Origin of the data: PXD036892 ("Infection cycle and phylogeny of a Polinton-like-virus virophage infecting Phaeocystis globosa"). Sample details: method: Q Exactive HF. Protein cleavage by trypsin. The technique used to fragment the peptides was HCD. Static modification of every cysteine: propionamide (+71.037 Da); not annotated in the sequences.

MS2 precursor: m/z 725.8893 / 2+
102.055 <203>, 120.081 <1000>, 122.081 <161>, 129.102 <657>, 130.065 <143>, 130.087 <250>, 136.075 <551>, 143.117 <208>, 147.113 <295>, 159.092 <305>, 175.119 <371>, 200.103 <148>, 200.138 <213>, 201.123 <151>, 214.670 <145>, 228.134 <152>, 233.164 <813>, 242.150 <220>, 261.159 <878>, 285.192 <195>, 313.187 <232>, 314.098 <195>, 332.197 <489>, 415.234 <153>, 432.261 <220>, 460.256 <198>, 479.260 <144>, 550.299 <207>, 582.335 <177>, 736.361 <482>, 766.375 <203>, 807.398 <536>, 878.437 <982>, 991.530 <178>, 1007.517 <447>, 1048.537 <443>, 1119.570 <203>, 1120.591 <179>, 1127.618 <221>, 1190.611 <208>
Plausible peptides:
* LFAAGIAAGEANFAK | high, 99%
PTMs: none
Theoretical neutral mass: 1449.7616 Da
Cleavages seen: 10 of 14
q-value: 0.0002
Order not fixed by the main ion series: L1-F2, G9-E10, N12-A14
Explained peaks:
102.055 <203> (imm E), 120.081 <1000> (imm F), 122.081 <161> (unknown), 129.102 <657> (y1-H2O), 130.065 <143> (unknown), 130.087 <250> (y1-NH3), 136.075 <551> (unknown), 143.117 <208> (unknown), 147.113 <295> (y1), 159.092 <305> (unknown), 175.119 <371> (unknown), 200.103 <148> (int AAG), 200.138 <213> (y2-H2O), 201.123 <151> (y2-NH3), 214.670 <145> (unknown), 228.134 <152> (unknown), 233.164 <813> (a2), 242.150 <220> (int AGI), 261.159 <878> (b2), 285.192 <195> (unknown), 313.187 <232> (int AAGI), 314.098 <195> (unknown), 332.197 <489> (b3), 415.234 <153> (unknown), 432.261 <220> (a5), 460.256 <198> (b5), 479.260 <144> (y4), 550.299 <207> (y5), 582.335 <177> (unknown), 736.361 <482> (y7), 766.375 <203> (unknown), 807.398 <536> (y8), 878.437 <982> (y9), 991.530 <178> (y10), 1007.517 <447> (unknown), 1048.537 <443> (y11), 1119.570 <203> (y12), 1120.591 <179> (unknown), 1127.618 <221> (unknown), 1190.611 <208> (y13)